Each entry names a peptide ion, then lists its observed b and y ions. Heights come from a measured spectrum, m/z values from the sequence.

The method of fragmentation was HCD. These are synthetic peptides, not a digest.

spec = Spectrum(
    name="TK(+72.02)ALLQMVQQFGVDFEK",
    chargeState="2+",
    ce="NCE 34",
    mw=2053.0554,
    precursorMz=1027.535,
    peaks={373.2082: (999, "b3"), 302.1711: (462, "b2"), 1327.6351: (239, "y11"), 694.3406: (224, "y6"), 486.2922: (205, "b4"), 841.4091: (205, "y7"), 1196.5946: (194, "y10"), 538.2507: (189, "y4"), 1455.6937: (165, "y12"), 1097.5262: (152, "y9"), 1568.7777: (124, "y13"), 147.1128: (109, "y1"), 423.2238: (80, "y3"), 637.3192: (80, "y5"), 969.4677: (71, "y8"), 599.3763: (60, "b5"), 276.1554: (52, "y2")}
)

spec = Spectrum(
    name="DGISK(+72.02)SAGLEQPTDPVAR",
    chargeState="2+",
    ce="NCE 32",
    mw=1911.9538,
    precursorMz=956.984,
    peaks={442.2773: (999, "y4"), 755.4046: (659, "y7"), 1340.6804: (419, "y13"), 1182.6113: (397, "y11"), 1012.5058: (364, "y9"), 883.4632: (306, "y8"), 1253.6484: (305, "y12"), 175.1190: (201, "y1"), 286.1397: (136, "b3"), 1125.5898: (120, "y10"), 573.2878: (90, "b5"), 373.1718: (72, "b4"), 1627.8286: (68, "y15"), 246.1561: (63, "y2"), 557.3042: (58, "y5"), 660.3199: (49, "b6"), 731.3570: (33, "b7"), 658.3519: (26, "y6"), 901.4625: (26, "b9"), 1540.7965: (20, "y14"), 788.3785: (18, "b8"), 1030.5051: (18, "b10"), 814.4179: (8, "y15++"), 173.0557: (8, "b2"), 1158.5637: (6, "b11"), 770.9019: (6, "y14++"), 345.2245: (3, "y3"), 834.4098: (2, "b16++")}
)

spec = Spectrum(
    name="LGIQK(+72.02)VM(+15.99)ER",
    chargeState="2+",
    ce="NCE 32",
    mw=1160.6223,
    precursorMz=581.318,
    peaks={750.3815: (999, "y5"), 878.4400: (939, "y6"), 550.2654: (915, "y4"), 451.1969: (522, "y3"), 439.7237: (422, "y6++"), 175.1190: (415, "y1"), 171.1128: (385, "b2"), 1048.5455: (288, "y8"), 304.1616: (231, "y2"), 991.5241: (198, "y7"), 412.2554: (152, "b4"), 284.1969: (144, "b3"), 496.2657: (70, "y7++"), 612.3715: (60, "b5"), 524.7764: (48, "y8++"), 858.4753: (12, "b7"), 275.6363: (11, "y4++"), 711.4399: (7, "b6"), 375.6944: (7, "y5++"), 356.2236: (3, "b6++")}
)

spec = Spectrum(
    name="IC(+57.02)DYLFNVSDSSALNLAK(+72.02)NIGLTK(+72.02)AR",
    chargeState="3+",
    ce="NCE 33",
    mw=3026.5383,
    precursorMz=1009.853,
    peaks={717.4254: (999, "y6"), 944.5524: (619, "y8"), 1215.7056: (577, "y10"), 1144.6685: (525, "y9"), 547.3198: (252, "y4"), 830.5094: (249, "y7"), 1442.8325: (161, "y12"), 175.1190: (147, "y1"), 660.4039: (133, "y5"), 246.1561: (126, "y2"), 446.2722: (103, "y3"), 1328.7897: (89, "y11"), 1555.9166: (47, "y13")}
)

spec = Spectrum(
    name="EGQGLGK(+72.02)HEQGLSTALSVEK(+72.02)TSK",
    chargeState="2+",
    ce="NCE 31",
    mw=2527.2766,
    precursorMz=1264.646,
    peaks={535.3086: (999, "y4"), 850.4517: (773, "y7"), 335.1925: (645, "y3"), 664.3512: (573, "y5"), 1136.5331: (530, "b10"), 879.4319: (495, "b8"), 1222.6525: (450, "y11"), 1022.5315: (411, "y18++"), 1306.6385: (386, "b12"), 1107.5842: (357, "y20++"), 963.5357: (326, "y8"), 763.4196: (309, "y6"), 1392.7581: (272, "y13"), 742.3730: (244, "b7"), 234.1448: (223, "y2"), 1034.5729: (219, "y9"), 1678.8395: (219, "b16"), 1008.4745: (207, "b9"), 1135.6205: (204, "y10"), 893.9627: (199, "y16++"), 1786.9181: (199, "y16"), 1393.6707: (192, "b13"), 147.1128: (151, "y1"), 1494.7183: (143, "b14"), 1649.8593: (113, "y15"), 1193.5546: (92, "b11"), 1520.8167: (87, "y14"), 1765.8715: (87, "b17"), 315.1299: (87, "b3"), 1335.7366: (75, "y12"), 1079.0735: (64, "y19++"), 1864.9399: (63, "b18"), 883.4394: (61, "b17++"), 1191.5928: (61, "b22++"), 1171.6135: (46, "y21++"), 187.0713: (33, "b2"), 697.3389: (13, "b13++")}
)

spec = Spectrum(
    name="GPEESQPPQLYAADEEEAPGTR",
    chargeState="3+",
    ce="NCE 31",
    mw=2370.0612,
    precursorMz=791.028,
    peaks={430.2408: (999, "y4"), 1003.4327: (511, "y9"), 759.3632: (503, "y7"), 872.4128: (490, "y16++"), 501.2780: (455, "y5"), 628.2573: (400, "b6"), 630.3206: (384, "y6"), 1074.4698: (371, "y10"), 413.1667: (342, "b4"), 284.1241: (329, "b3"), 950.4214: (287, "b9"), 1145.5070: (265, "y11"), 1063.5055: (236, "b10"), 888.4058: (207, "y8"), 1308.5702: (156, "y12"), 155.0815: (156, "b2"), 175.1190: (140, "y1"), 725.3101: (89, "b7"), 500.1987: (77, "b5"), 333.1881: (76, "y3"), 1226.5688: (64, "b11"), 215.6241: (57, "y4++"), 823.8865: (53, "y15++"), 1421.6543: (37, "y13"), 711.3308: (35, "y13++"), 822.3629: (24, "b8"), 1297.6060: (21, "b12"), 654.7888: (17, "y12++"), 936.4421: (16, "y17++"), 1368.6431: (16, "b13"), 444.7065: (14, "y8++"), 1044.4795: (4, "y19++"), 1612.7125: (3, "b15"), 1549.7129: (3, "y14"), 1483.6699: (2, "b14"), 1157.5271: (2, "y21++")}
)